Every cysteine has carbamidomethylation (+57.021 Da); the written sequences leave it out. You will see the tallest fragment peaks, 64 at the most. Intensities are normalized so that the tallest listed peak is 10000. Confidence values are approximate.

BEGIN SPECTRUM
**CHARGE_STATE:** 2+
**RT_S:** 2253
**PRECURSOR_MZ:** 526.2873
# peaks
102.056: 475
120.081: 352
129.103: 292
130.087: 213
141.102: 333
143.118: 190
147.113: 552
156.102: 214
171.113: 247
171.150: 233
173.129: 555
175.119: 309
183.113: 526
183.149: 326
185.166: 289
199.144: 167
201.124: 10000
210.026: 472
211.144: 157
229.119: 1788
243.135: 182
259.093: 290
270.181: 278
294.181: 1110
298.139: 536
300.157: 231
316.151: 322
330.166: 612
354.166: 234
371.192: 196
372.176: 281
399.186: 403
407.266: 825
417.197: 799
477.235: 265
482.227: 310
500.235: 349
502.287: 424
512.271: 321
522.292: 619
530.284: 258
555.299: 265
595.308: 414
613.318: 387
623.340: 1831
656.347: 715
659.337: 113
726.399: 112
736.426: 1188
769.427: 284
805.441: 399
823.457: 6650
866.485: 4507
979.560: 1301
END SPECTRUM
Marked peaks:
y1 147.11
y2 294.18
y3 407.27
y4 522.29
y5 623.34
y6 736.43
y7 823.46
b2 229.12
b3 316.15
b5 530.28
y1-H2O 129.10
y1-NH3 130.09
y7-H2O 805.44
b3-H2O 298.14
b5-H2O 512.27
a2 201.12
a5 502.29
int LTD 330.17
int SLTD 417.20
int TDLF 477.24
Imm-F 120.08
Candidate sequences: {"DLSLTDLFK": 0.99}
Modifications: none
Chemical formula: C48H78N10O16
Calculated monoisotopic mass: 1050.5597 Da
Explained intensity: 66%
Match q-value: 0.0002
Protein: Peroxiredoxin2F, mitochondrial, putative (ACA1_043600, L8GUR3)
Position in protein: 52-60
Species: Acanthamoeba castellanii
Likely interfering peptide: QIEELIEAVVLPITHKDR, charge 4, m/z 526.55; its peaks: y1 175.12, b3 371.19, b4 500.24, y4 555.30, b5 613.32, y5 656.35, b6 726.40, y7 866.49

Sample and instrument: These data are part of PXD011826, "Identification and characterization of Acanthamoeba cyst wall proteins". The specimen is from Acanthamoeba castellanii str. Neff. The sample: strain: Neff; material: purified mature cyst walls. Protein digestion was performed with trypsin.